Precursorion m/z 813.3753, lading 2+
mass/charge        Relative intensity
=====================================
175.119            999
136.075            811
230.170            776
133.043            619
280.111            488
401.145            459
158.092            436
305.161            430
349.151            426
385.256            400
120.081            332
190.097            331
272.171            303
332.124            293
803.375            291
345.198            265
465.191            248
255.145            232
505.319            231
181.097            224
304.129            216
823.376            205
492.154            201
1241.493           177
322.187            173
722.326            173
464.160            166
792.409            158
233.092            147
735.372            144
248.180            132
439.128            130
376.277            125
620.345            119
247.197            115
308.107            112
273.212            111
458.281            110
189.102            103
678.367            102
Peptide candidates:
1. [TMT6plex]-DAGSQDC[Carbamidomethyl]YDIPR (very likely)
Formula: C64[13C]4H105N18[15N]O25S | Calculated mass: 1624.7354 Da | Bonds covered: 5 of 11 | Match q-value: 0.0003 | Measured neutral mass: 1624.736 Da
Interpreted peaks:
175.119: y1
136.075: imm. Y
230.170: whole tag
133.043: imm. C(cam)
158.092: y1-NH3
385.256: y3
272.171: y2
803.375: b6
345.198: b1
255.145: y2-NH3
823.376: y6
1241.493: b9
439.128: internal DC[Carbamidomethyl]Y

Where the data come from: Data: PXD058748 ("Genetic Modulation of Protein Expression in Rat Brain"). Taxon: Rattus norvegicus. Sample details: material: whole brain. The peptides come from proteins digested with trypsin. Fragmentation was carried out by HCD, with Orbitrap Fusion as the instrument.